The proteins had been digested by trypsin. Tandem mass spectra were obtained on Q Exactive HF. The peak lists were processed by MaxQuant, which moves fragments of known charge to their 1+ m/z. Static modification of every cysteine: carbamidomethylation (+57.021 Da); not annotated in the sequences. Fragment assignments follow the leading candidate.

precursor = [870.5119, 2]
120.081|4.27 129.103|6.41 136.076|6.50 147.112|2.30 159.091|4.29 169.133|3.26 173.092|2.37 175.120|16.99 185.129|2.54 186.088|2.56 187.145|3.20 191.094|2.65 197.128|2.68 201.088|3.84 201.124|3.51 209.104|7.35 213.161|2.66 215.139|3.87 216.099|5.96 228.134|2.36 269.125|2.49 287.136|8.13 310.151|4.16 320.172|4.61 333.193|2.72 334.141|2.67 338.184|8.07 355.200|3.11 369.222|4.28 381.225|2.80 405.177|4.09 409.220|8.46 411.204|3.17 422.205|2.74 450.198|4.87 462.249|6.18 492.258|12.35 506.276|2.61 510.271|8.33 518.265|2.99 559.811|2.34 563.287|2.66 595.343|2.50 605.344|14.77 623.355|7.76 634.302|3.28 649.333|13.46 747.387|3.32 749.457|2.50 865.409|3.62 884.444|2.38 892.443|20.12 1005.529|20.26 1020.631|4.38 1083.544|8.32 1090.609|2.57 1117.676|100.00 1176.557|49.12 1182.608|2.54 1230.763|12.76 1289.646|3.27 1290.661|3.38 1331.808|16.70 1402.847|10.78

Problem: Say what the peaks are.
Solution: 173.092 internal AT, 175.120 y1, 185.129 internal LA, 187.145 internal TL-CO, 197.128 internal TL-H2O, 201.124 b2, 209.104 internal HA, 213.161 internal VL, 215.139 internal TL, 310.151 internal THA, 320.172 b3-H2O, 338.184 b3, 369.222 y3, 381.225 a4, 409.220 b4, 492.258 b5-H2O, 510.271 b5, 605.344 b6-H2O, 623.355 b6, 1020.631 y10, 1117.676 y11, 1230.763 y12, 1331.808 y13, 1402.847 y14

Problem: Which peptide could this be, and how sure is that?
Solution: VTHATLPPSVLAALPPR (0.99)

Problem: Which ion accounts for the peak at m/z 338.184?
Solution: The identity of the m/z 338.184 peak is b3: the first 3 residues (VTH), charge 1+.

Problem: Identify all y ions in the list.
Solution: y1, y3, y10, y11, y12, y13 and y14.

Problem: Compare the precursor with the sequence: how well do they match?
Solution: Since the calculated m/z is 870.5120, the error works out to -0.1 ppm.

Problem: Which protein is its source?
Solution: Tyrocidine synthase 3 (tycC3, A0ABY3YY77), residues 230 to 246.